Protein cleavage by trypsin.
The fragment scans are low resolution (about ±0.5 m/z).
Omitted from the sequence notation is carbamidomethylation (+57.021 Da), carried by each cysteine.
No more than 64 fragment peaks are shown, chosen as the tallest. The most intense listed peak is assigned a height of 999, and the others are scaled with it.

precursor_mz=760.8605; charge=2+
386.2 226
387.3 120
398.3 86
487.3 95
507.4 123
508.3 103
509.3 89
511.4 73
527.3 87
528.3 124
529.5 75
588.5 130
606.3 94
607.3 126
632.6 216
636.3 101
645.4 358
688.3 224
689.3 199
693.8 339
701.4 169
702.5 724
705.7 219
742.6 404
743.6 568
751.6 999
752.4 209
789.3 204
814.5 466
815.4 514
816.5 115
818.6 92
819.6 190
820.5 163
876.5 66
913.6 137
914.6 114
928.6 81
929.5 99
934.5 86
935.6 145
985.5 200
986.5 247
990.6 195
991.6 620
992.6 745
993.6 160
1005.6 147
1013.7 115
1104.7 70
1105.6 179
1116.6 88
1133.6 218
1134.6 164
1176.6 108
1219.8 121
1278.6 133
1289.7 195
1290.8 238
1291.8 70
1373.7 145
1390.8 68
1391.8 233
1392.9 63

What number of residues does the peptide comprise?
Residues: 13.

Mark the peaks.
y(6) (645.4) | y(11) (1278.6) | b(4) (527.3) | b(6) +FD (789.3) | b(7) +S (876.5) | b(8) +E (1005.6) | b(10) +GN (1176.6) | b(11) +L (1289.7) | b(12)++ +N (702.5) | precursor-H2O++ (751.6)

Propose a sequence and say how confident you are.
1. NKHFFDSEGNLNV 99%

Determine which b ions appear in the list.
b4, b6, b7, b8, b10, b11 and b12.

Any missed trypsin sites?
Uncut after K2; total 1.

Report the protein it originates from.
Amidophosphoribosyltransferase (purF, P65831), residues 482 to 494.

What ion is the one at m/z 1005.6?
m/z 1005.6 is due to b(8), that is, the first 8 residues (NKHFFDSE), charge 1+.